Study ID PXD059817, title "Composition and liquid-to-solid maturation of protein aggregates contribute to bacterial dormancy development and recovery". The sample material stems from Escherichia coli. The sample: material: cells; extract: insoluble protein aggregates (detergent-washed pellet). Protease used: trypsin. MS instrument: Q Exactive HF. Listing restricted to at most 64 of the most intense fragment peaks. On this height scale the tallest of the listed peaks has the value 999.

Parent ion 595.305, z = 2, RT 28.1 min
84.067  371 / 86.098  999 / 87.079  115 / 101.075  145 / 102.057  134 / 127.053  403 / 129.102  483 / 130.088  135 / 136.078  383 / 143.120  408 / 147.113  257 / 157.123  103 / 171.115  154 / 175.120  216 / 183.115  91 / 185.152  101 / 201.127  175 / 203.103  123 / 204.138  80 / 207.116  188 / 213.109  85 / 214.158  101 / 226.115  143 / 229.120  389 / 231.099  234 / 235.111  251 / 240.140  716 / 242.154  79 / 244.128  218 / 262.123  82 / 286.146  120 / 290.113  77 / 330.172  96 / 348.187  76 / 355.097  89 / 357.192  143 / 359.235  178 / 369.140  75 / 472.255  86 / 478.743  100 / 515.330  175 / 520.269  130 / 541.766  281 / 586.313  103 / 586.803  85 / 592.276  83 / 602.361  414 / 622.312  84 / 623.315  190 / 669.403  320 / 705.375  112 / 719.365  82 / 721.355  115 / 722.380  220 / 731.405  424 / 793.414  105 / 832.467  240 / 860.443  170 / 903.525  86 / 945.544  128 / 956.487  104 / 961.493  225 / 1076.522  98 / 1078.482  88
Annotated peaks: 86.098: imm L/I, 175.120: y1, 201.127: a2, 229.120: b2, 244.128: internal-SGV, 330.172: b3, 359.235: y3, 515.330: y5, 586.313: parent-H2O²⁺, 586.803: parent-NH3²⁺, 602.361: y6, 731.405: y7, 860.443: y8, 961.493: y9, 1076.522: y10
Candidates:
1) LDTEESGVALR	99%
Molecular formula: C49H84N14O20
Cleavages seen: 8 of 10
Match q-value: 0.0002
Protein's organism: Escherichia coli
Stretches of unproven order: G7-V8, A9-L10